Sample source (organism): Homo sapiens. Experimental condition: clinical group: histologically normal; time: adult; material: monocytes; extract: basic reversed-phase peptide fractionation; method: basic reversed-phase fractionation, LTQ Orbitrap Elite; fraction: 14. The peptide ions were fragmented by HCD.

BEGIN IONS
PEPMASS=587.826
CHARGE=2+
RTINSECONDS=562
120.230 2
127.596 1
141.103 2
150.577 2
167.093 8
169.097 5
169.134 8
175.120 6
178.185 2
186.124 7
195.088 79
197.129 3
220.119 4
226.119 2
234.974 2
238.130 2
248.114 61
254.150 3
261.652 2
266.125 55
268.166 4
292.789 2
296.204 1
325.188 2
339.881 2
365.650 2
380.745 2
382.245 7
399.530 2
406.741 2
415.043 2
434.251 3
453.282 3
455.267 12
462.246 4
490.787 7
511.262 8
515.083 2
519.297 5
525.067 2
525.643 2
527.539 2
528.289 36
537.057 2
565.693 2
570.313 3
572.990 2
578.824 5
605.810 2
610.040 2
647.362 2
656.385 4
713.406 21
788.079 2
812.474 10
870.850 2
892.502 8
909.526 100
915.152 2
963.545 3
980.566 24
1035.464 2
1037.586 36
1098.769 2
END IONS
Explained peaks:
| m/z | ion |
|---|---|
| 175.120 | y1 |
| 528.289 | y5 |
| 656.385 | y6 |
| 713.406 | y7 |
| 812.474 | y8 |
| 406.741 | y8++ |
| 909.526 | y9 |
| 455.267 | y9++ |
| 980.566 | y10 |
| 490.787 | y10++ |
| 1037.586 | y11 |
| 519.297 | y11++ |
| 195.088 | b2 |
| 266.125 | b3 |
| 462.246 | b5 |
| 647.362 | b7 |
| 511.262 | y5-NH3 |
| 892.502 | y9-NH3 |
| 963.545 | y10-NH3 |
| 248.114 | b3-H2O |
| 167.093 | a2 |
| 238.130 | a3 |
| 434.251 | a5 |
| 578.824 | precursor-H2O++ |
| 141.103 | AP-CO internal |
| 169.097 | AP internal |
| 169.134 | PV-CO internal |
| 186.124 | GK internal |
| 197.129 | PV internal |
| 226.119 | GAP internal |
| 254.150 | PVG internal |
| 268.166 | APV internal |
| 325.188 | GAPV internal |
| 382.245 | PVGK internal |
Sequences that fit: {"HGAPVGKPAANR": "near certain"}
Modifications: none
Elemental formula: C50H83N19O14
Theoretical neutral mass: 1173.6367 Da
Explained intensity: 91%
Protein: Structural maintenance of chromosomes protein 1A (SMC1A, Q14683)
Residues: 66-77
Protein's organism: Homo sapiens
Residues whose order the peaks leave open: P8-N11